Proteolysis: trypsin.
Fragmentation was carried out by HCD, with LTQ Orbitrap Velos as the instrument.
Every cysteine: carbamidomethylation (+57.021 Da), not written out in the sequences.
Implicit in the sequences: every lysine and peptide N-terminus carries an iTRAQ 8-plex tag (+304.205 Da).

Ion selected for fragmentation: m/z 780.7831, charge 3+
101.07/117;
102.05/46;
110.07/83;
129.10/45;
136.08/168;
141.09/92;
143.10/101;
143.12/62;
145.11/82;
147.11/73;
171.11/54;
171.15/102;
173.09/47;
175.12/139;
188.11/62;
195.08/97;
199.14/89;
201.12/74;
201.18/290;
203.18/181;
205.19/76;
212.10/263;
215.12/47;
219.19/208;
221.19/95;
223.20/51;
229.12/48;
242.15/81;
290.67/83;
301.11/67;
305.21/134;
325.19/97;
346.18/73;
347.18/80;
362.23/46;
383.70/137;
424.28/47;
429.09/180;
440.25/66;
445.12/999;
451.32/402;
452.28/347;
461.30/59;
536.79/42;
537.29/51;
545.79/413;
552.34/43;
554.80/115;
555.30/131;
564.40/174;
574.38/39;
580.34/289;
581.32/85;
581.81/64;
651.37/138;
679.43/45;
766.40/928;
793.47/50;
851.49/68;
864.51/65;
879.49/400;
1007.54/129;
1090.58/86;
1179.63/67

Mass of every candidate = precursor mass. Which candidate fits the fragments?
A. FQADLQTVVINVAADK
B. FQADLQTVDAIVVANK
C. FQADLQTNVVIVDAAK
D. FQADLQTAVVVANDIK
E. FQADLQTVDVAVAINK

The answer is FQADLQTAVVVANDIK, option D.

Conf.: high, 99%
Ions assigned:
766.40,b4
451.32,y1
879.49,b5
452.28,b1
580.34,b2
564.40,y2
651.37,b3
305.21,tag ion
1007.54,b6
101.07,imm(Q)
1090.58,b7-H2O
851.49,a5
301.11,int(AND)
1179.63,b8
864.51,y5
793.47,y4
424.28,a1
679.43,y3
552.34,a2